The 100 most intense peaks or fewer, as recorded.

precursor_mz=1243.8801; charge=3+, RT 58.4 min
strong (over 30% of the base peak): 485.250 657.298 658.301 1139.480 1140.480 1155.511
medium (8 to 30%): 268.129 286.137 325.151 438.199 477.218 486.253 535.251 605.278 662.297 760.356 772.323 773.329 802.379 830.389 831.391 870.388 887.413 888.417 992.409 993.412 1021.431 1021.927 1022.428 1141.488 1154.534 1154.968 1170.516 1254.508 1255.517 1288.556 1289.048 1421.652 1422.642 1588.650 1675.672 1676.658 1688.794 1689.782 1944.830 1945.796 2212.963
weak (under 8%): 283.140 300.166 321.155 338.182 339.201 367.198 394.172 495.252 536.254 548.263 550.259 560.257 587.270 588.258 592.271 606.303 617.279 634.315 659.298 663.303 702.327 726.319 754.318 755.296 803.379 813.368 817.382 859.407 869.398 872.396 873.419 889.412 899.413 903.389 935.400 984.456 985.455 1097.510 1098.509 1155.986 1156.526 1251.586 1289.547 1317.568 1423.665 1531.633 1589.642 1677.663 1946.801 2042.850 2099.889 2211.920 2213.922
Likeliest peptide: GPQGHQGPAGPP[Oxidation]GPP[Oxidation]GPP[Oxidation]GPP[Oxidation]GVSGGGYDFGYDGDFYR [moderate]
Precursor neutral mass: 3728.618 Da
Peak labels:
| m/z | ion |
|---|---|
| 657.298 | y5 |
| 1139.480 | y9 |
| 485.250 | y3 |
| 1140.480 | y9 13C |
| 658.301 | y5 13C |
| 1154.534 | b13 |
| 887.413 | b10 |
| 772.323 | y6 |
| 535.251 | int(PP[Oxidation]GPP[Oxidation]G) |
| 268.129 | int(GPP[Oxidation]) |
| 1675.672 | y15 |
| 992.409 | y8 |
| 1421.652 | b16 |
| 1141.488 | y9 13C2 |
| 830.389 | b9 |
| 605.278 | b6 |
| 486.253 | y3 13C |
| 1021.927 | y19(2+) 13C |
| 1254.508 | y10 |
| 1021.431 | y19(2+) |
| 773.329 | y6 13C |
| 662.297 | b7 |
| 888.417 | b10 13C |
| 1255.517 | y10 13C |
| 1289.048 | y25(2+) 13C |
| 477.218 | b5 |
| 870.388 | b10-NH3 |
| 438.199 | int(P[Oxidation]GPP[Oxidation]G) |
| 1688.794 | b19 |
| 831.391 | b9 13C |
| 1588.650 | y14 |
| 325.151 | int(GPP[Oxidation]G) |
| 1288.556 | y25(2+) |
| 993.412 | y8 13C |
| 1022.428 | y19(2+) 13C2 |
| 755.296 | y6-NH3 |
| 663.303 | b7 13C |
| 984.456 | b11 |
| 283.140 | b3 |
| 1251.586 | b14 |
| 754.318 | y6-H2O |
| 587.270 | b6-H2O |
| 1289.547 | y25(2+) 13C2 |
| 985.455 | b11 13C |
| 869.398 | b10-H2O |
| 2211.920 | y21 |
| 813.368 | b9-NH3 |
| 702.327 | b16-H2O(2+) |
| 1098.509 | b12 13C |
| 1589.642 | y14 13C |
| 588.258 | b6-NH3 |
| 935.400 | y7 |
| 321.155 | y2-NH3 |
| 1097.510 | b12 |
| 536.254 | int(PP[Oxidation]GPP[Oxidation]G) 13C |
| 338.182 | y2 |
| 367.198 | int(PP[Oxidation]GV) |

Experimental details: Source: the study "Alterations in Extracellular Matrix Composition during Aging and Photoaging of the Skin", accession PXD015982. The sample analysed here came from Homo sapiens. Conditions of this sample: material: skin, hip; extract: insoluble ECM fraction (CNBr digest). Enzyme used for proteolysis: trypsin. The spectra come from LTQ Orbitrap Velos, and fragmentation was by HCD.